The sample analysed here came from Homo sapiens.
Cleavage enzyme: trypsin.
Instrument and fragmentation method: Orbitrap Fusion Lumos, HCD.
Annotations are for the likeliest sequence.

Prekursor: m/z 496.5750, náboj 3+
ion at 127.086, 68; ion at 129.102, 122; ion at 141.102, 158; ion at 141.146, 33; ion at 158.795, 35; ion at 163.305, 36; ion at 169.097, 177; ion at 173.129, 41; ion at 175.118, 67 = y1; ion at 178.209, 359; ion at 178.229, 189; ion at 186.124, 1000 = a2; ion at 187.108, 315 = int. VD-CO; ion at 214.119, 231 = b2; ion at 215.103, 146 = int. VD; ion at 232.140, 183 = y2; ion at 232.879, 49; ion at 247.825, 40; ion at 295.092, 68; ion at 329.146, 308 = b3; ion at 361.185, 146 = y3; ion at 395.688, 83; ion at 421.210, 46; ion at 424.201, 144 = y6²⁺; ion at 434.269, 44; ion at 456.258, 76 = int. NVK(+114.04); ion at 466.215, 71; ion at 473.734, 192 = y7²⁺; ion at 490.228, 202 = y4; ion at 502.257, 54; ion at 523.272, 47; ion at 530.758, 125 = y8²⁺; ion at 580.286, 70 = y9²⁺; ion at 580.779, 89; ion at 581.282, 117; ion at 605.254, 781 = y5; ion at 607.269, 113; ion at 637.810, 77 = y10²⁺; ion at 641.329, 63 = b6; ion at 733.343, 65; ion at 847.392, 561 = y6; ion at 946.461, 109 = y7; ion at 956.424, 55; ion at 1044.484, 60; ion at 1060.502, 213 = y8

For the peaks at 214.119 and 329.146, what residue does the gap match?
The difference is 115.027, which corresponds to aspartate (D), residue mass 115.027.

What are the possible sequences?
1) NVDVNVK(+114.04)DEEGR, probability 0.99

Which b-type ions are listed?
b2, b3 and b6.

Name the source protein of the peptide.
Acyl-CoA-binding domain-containing protein 6 (ACBD6, Q9BR61), residues 182 to 193.

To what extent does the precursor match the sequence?
Taking 496.5743 as the calculated m/z, the error equals +1.3 ppm.